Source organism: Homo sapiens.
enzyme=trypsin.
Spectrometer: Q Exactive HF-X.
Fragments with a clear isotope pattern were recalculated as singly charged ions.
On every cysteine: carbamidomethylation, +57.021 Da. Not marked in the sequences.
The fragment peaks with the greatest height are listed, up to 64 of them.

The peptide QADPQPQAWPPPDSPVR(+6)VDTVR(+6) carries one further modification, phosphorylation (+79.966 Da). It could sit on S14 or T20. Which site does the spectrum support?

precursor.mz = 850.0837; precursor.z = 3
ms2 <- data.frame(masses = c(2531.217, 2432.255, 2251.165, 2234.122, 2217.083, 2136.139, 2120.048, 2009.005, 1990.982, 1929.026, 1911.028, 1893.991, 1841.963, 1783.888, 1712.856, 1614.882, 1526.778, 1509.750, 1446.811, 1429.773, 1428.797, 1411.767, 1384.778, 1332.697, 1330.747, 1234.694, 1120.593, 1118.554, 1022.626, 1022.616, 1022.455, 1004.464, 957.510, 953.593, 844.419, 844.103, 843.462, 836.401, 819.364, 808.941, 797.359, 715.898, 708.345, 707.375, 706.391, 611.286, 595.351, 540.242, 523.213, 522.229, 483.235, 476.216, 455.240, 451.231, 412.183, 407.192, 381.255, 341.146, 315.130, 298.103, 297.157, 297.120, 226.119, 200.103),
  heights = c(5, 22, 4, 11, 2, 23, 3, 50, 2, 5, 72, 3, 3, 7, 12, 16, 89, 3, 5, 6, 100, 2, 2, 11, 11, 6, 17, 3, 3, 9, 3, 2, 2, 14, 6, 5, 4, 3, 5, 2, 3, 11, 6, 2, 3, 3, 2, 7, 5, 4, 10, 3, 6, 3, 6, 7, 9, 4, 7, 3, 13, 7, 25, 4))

Position of the modification: S14. Written out: QADPQPQAWPPPDS(ph)PVR(+6)VDTVR(+6). Placement on S14 fits y3 at 381.255, y5 at 595.351 and y8 at 953.593; placement on T20 does not.

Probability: 99%
Interpreted peaks: {"y3": 381.255, "y5": 595.351, "y8": 953.593, "y9": 1120.593, "y13": 1526.778, "y14": 1712.856, "y15": 1783.888, "y17": 2009.005, "y19": 2234.122, "b2": 200.103, "b3": 315.130, "b4": 412.183, "b5": 540.242, "y9-H3PO4": 1022.616, "y11-H3PO4": 1234.694, "y13-H3PO4": 1428.797, "y13-NH3": 1509.750, "y14-H3PO4": 1614.882, "y15-H3PO4^2": 843.462, "y17-H3PO4": 1911.028, "y17-H2O": 1990.982, "y18-NH3": 2120.048, "y19-H3PO4": 2136.139, "y19-NH3": 2217.083, "y20-H3PO4": 2251.165, "b3-H2O": 297.120, "b3-NH3": 298.103, "b5-H2O": 522.229, "b5-NH3": 523.213, "b8-NH3": 819.364, "b9-H2O": 1004.464, "PQ internal": 226.119, "PQA internal": 297.157, "DPQ internal": 341.146, "PPPD internal": 407.192, "PQPQ internal": 451.231, "PQAW internal": 483.235, "PQPQAW internal": 708.345}